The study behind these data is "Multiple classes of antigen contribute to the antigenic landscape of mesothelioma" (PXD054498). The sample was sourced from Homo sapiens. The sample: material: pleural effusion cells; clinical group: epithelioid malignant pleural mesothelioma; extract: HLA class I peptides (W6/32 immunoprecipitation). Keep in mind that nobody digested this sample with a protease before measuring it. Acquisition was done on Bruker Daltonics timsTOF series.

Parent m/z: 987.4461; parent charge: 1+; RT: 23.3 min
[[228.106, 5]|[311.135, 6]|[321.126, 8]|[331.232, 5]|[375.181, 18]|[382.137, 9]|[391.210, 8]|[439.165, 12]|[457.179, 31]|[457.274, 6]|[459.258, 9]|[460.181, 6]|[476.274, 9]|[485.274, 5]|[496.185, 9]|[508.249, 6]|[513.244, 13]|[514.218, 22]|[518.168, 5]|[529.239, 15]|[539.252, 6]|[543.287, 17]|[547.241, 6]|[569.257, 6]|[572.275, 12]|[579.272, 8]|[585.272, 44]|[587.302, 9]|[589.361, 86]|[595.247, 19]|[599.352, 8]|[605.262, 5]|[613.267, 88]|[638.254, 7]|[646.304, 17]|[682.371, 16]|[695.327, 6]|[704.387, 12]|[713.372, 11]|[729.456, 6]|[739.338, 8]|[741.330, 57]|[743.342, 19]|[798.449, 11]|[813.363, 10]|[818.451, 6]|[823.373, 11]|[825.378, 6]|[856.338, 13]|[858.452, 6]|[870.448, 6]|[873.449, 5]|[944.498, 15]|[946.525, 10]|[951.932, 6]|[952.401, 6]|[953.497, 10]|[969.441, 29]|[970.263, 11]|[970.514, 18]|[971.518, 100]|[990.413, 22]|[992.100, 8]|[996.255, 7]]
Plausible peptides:
#1 GHFDGVQDL | 0.99
Modified residues: none
Chemical formula: C43H62N12O15
Error: -7.0 ppm
Share of listed intensity explained: 37%
Cleavages seen: 6 of 8
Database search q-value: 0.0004
From protein: Elongator complex protein 2 (ELP2, Q6IA86)
Residues: 386-394
Protein's organism: Homo sapiens
Neutral mass: 986.439 Da
Interpreted peaks:
613.267: b6
741.330: b7
585.272: a6
457.179: b4
969.441: precursor-H2O
514.218: b5
595.247: b6-H2O
375.181: y3
646.304: y6
856.338: b8
513.244: y5-H2O
439.165: b4-H2O
496.185: b5-H2O